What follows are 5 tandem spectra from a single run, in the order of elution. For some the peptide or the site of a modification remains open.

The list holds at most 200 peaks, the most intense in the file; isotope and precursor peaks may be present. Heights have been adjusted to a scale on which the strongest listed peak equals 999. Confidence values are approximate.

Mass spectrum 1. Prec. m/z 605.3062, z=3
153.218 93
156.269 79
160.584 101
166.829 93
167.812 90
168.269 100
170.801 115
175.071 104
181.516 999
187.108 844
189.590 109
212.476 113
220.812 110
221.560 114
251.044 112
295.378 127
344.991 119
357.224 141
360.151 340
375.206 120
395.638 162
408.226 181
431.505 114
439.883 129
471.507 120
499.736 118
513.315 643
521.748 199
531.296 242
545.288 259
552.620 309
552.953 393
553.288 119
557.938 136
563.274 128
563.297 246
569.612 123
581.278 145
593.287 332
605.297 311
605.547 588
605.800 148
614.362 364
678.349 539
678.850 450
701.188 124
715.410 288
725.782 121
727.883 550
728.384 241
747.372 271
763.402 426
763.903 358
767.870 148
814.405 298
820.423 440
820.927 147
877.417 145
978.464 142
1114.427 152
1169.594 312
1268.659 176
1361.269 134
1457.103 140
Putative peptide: SSNAVANLRDEKAAAEPA (prob. 0.90)
Mods: none; Chemical formula: C74H124N24O29; Organism: Chlamydomonas reinhardtii; Precursor neutral mass: 1812.897 Da
What each peak is: 187.108 y2, 678.349 y13^2, 727.883 y14^2, 763.402 y15^2, 820.423 y16^2, 175.071 b2, 360.151 b4, 814.405 b16^2, 678.850 y13^2 isotope, 728.384 y14^2 isotope, 763.903 y15^2 isotope, 820.927 y16^2 isotope

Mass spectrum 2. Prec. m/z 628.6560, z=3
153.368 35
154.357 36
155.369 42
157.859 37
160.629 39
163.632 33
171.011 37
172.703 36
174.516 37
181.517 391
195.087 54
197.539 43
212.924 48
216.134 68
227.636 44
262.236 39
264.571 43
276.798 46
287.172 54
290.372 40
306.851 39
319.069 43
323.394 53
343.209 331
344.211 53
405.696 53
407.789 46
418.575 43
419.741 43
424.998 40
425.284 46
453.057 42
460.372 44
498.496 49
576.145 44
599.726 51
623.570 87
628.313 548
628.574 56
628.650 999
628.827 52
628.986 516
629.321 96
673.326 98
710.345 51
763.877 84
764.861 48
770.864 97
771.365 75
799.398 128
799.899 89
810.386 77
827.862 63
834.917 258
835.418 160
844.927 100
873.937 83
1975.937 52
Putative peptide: SKAAGGDKALEGM[+15.9949]SYIAAK (prob. 0.60)
Precursor neutral mass: 1882.946 Da
What each peak is: 799.398 y7, 763.877 y15^2, 834.917 y17^2, 216.134 b2, 287.172 b3, 835.418 y17^2 isotope

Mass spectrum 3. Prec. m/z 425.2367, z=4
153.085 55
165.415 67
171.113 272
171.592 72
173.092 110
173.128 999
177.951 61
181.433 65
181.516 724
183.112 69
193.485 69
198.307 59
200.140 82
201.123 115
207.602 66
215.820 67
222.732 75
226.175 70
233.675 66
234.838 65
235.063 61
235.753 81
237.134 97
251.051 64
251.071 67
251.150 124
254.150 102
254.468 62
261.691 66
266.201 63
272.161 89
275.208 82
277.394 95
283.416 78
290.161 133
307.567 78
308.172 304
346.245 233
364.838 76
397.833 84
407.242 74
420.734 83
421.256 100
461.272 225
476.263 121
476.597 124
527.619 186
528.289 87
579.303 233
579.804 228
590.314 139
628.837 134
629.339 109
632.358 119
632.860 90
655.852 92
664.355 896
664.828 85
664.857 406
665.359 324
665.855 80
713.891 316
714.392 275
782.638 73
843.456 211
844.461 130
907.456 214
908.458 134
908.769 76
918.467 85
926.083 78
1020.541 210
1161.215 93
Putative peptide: VATVAVHLGM[+15.9949]IEDAKK (prob. 0.99)
Mods: oxidation on M10; Chemical formula: C74H128N20O23S; Precursor neutral mass: 1696.918 Da
What each peak is: 275.208 y2, 346.245 y3, 461.272 y4, 590.314 y5, 907.456 y8, 1020.541 y9, 579.303 y10^2, 628.837 y11^2, 664.355 y12^2, 713.891 y13^2, 476.263 y13^3, 171.113 b2, 272.161 b3, 843.456 y8-CH4SO, 632.358 y12-CH4SO^2, 254.150 b3-H2O, 420.734 p-H2O^4, 308.172 internal AVH, 407.242 internal VAVH, 421.256 internal AVHL, 476.597 y13^3 isotope, 579.804 y10^2 isotope, 629.339 y11^2 isotope, 632.860 y12-CH4SO^2 isotope, 664.857 y12^2 isotope, 665.359 y12^2 2nd isotope, 665.855 y12^2 3rd isotope, 714.392 y13^2 isotope, 844.461 y8-CH4SO isotope, 908.458 y8 isotope

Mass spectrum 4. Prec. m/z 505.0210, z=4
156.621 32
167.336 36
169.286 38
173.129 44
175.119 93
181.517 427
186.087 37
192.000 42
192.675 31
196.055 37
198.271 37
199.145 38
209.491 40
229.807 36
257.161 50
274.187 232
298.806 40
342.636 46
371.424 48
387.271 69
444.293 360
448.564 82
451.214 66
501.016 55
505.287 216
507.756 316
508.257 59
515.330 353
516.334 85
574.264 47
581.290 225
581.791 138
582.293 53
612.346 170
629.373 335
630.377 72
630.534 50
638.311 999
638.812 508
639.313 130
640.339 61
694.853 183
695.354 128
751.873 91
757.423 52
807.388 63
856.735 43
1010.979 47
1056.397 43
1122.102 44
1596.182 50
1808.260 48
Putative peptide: KPGMTRDDLFNINAGIVR (prob. 0.99)
Mods: none; Chemical formula: C87H145N27O26S; Organism: Chlamydomonas reinhardtii; Precursor neutral mass: 2016.055 Da
What each peak is: 175.119 y1, 274.187 y2, 387.271 y3, 444.293 y4, 515.330 y5, 629.373 y6, 451.214 b8^2, 507.756 b9^2, 581.290 b10^2, 638.311 b11^2, 694.853 b12^2, 751.873 b13^2, 257.161 y2-NH3, 612.346 y6-NH3, 807.388 b15-NH3^2, 186.087 internal NA, 508.257 b9^2 isotope, 516.334 y5 isotope, 581.791 b10^2 isotope, 582.293 b10^2 2nd isotope, 630.377 y6 isotope, 638.812 b11^2 isotope, 639.313 b11^2 2nd isotope, 695.354 b12^2 isotope

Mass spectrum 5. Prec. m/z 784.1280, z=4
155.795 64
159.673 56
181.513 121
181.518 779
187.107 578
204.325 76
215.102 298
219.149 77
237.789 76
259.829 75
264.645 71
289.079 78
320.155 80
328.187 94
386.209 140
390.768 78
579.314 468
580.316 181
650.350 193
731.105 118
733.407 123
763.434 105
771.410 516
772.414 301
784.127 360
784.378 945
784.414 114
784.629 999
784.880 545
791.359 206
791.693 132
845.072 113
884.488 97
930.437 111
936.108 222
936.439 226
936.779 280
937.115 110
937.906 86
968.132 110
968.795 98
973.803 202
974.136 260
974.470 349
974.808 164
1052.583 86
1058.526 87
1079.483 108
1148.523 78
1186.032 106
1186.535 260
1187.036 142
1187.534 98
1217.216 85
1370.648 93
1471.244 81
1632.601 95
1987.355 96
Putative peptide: DVLFQVHHATDLSHYTDFDELAPFTSK (prob. 0.90)
Mods: none; Chemical formula: C143H205N35O45; Precursor neutral mass: 3132.483 Da
What each peak is: 579.314 y5, 650.350 y6, 763.434 y7, 1370.648 y12, 936.108 y24^3, 973.803 y25^3, 215.102 b2, 328.187 b3, 1186.032 b20^2, 187.107 a2, 784.127 p^4, 580.316 y5 isotope, 784.378 p^4 isotope, 784.629 p^4 2nd isotope, 784.880 p^4 3rd isotope, 936.439 y24^3 isotope, 936.779 y24^3 2nd isotope, 937.115 y24^3 3rd isotope, 974.136 y25^3 isotope, 974.470 y25^3 2nd isotope, 974.808 y25^3 3rd isotope, 1186.535 b20^2 isotope, 1187.036 b20^2 2nd isotope, 1187.534 b20^2 3rd isotope

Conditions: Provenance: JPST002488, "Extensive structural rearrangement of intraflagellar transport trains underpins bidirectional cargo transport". The material is from Chlamydomonas reinhardtii. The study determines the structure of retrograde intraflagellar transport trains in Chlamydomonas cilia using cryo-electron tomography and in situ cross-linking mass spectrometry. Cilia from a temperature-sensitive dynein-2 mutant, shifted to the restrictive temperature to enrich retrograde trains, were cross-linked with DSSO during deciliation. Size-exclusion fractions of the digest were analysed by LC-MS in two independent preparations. Sample conditions: strain: CC-4422 (dhc1b-3, mt+); genotype: dhc1b-3 temperature-sensitive dynein-2 heavy chain mutant; material: cilia; treatment: 34 °C for 10 hours, in situ DSSO cross-linking; medium: Tris-acetate-phosphate (TAP); extract: DSSO cross-linked peptides, size exclusion chromatography fraction; fraction: SEC C4. The peptides result from digestion with trypsin. The mass spectrometer was Orbitrap Eclipse.